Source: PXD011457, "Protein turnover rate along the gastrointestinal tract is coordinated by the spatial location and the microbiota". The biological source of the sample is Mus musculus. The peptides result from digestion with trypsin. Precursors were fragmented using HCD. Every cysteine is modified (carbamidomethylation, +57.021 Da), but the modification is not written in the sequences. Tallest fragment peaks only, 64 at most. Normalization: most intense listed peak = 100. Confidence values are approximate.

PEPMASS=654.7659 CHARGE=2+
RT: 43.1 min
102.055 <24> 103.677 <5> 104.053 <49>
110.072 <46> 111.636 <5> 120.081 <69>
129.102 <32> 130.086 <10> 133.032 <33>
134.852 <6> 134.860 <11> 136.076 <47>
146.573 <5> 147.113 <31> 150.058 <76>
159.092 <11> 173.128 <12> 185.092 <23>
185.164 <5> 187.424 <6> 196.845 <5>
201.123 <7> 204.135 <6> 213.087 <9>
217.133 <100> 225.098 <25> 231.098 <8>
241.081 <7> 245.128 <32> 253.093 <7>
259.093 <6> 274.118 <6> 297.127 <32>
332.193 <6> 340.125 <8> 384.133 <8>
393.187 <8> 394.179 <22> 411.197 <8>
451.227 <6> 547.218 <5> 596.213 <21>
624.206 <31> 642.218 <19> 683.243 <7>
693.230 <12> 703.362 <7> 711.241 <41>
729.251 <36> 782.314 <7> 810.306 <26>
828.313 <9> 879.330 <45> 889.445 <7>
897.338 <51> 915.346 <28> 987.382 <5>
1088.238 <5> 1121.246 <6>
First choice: EEMDHSVSPFM (99%)
Mods: none
Chemical formula: C55H81N13O20S2
Calculated mass: 1307.5162 Da
Error: +0.8 ppm
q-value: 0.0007
Taxon: Mus musculus
Order not fixed by the main ion series: M3-H5
Annotated peaks: {"102.055": "a1", "104.053": "imm. M", "110.072": "imm. H", "120.081": "imm. F", "150.058": "y1", "185.092": "SP internal", "217.133": "PF-CO internal", "225.098": "HS internal", "231.098": "a2", "241.081": "b2-H2O", "245.128": "PF internal", "253.093": "DH internal", "259.093": "b2", "297.127": "y2", "340.125": "DHS internal", "384.133": "MDH internal", "394.179": "y3", "411.197": "HSVS internal", "624.206": "b5-H2O", "642.218": "b5", "711.241": "b6-H2O", "729.251": "b6", "810.306": "b7-H2O", "828.313": "b7", "897.338": "b8-H2O", "915.346": "b8"}